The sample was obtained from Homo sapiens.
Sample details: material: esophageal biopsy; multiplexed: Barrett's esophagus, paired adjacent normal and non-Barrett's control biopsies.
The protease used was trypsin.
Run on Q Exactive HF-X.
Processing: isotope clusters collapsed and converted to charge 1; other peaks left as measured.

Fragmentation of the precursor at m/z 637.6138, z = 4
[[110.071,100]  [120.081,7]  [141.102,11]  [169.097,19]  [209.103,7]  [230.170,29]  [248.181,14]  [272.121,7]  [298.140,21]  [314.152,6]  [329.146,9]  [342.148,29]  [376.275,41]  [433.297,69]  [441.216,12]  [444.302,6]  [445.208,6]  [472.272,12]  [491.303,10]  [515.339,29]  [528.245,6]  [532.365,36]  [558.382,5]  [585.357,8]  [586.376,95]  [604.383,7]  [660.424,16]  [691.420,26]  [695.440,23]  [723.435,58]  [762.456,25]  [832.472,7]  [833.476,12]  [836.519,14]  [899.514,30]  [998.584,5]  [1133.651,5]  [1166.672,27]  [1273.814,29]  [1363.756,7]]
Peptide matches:
* (tmt)-TLAAHLPAEFTPAVHASLDK(tmt), 0.99
Modified residues: a TMT 6/10/11-plex tag on the N-terminus and a TMT 6/10/11-plex tag on K20 | Formula: C111[13C]8H189N27[15N]2O32 | Precursor mass error: -0.1 ppm | Source protein: Hemoglobin subunit alpha (HBA1, P69905) | Residues: 109-128 | Taxon: Homo sapiens | Measured neutral mass: 2546.426 Da | Peptide ends: one end was not made by the enzyme
Explained peaks:
[[110.071,100][immonium H]  [120.081,7][immonium F]  [141.102,11][PA-CO internal]  [169.097,19][PA internal]  [209.103,7][AH internal]  [230.170,29][whole tag]  [248.181,14][?]  [272.121,7][?]  [298.140,21][PAE internal]  [314.152,6][?]  [329.146,9][?]  [342.148,29][?]  [376.275,41][y1+]  [433.297,69][?]  [441.216,12][?]  [444.302,6][b2+]  [445.208,6][PAEF internal]  [472.272,12][y11+++]  [491.303,10][y2+]  [515.339,29][b3+]  [528.245,6][?]  [532.365,36][?]  [558.382,5][a4+]  [585.357,8][?]  [586.376,95][b4+]  [604.383,7][y3+]  [660.424,16][?]  [691.420,26][y4+]  [695.440,23][a5+]  [723.435,58][b5+]  [762.456,25][y5+]  [832.472,7][?]  [833.476,12][?]  [836.519,14][b6+]  [899.514,30][y6+]  [998.584,5][y7+]  [1133.651,5][b9+]  [1166.672,27][y9+]  [1273.814,29][?]  [1363.756,7][b11-H2O+]]